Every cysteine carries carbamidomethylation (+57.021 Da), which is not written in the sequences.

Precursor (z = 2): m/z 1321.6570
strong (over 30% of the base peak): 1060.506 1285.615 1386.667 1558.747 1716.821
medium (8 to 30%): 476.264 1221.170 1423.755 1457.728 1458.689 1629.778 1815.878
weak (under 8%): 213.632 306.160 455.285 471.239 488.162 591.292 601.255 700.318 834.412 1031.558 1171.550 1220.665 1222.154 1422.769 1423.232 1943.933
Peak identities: y2 306.160; b4 455.285; y4 476.264; y5 591.292; y8 834.412; y10 1060.506; y11-NH3 1171.550; y12 1285.615; y13 1386.667; y15 1558.747; y16 1629.778; y17 1716.821; y18 1815.878; y20 1943.933
Candidates:
  LLLDEDGAVSATATPQPETAADAVMR (prob. 99%)
Modifications: none | Formula: C111H184N30O42S | Precursor error: +3.4 ppm | Share of listed intensity explained: 78% | Bond coverage: 13 of 25 | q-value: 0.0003 | Source protein: Probable branched-chain-amino-acid aminotransferase (SAMN04488557_2902, A0A1I7NQQ0) | Position in protein: 476-501 | Measured neutral mass: 2641.299 Da | Residues the ladder does not order: L1-D4, E5-D6, G7-A8, T12-A13, P15-Q16, P17-E18, T19-A21, A23-V24, M25-R26

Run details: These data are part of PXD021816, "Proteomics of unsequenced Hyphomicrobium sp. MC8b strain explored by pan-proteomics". Taxonomy: Hyphomicrobium sp. MC8b. Sample details: strain: MC8b; material: cells; medium: mineral minimal medium; time: exponential phase; genome: PRJEB40967. Protease for the digest: trypsin. The peptides were measured on Q Exactive HF.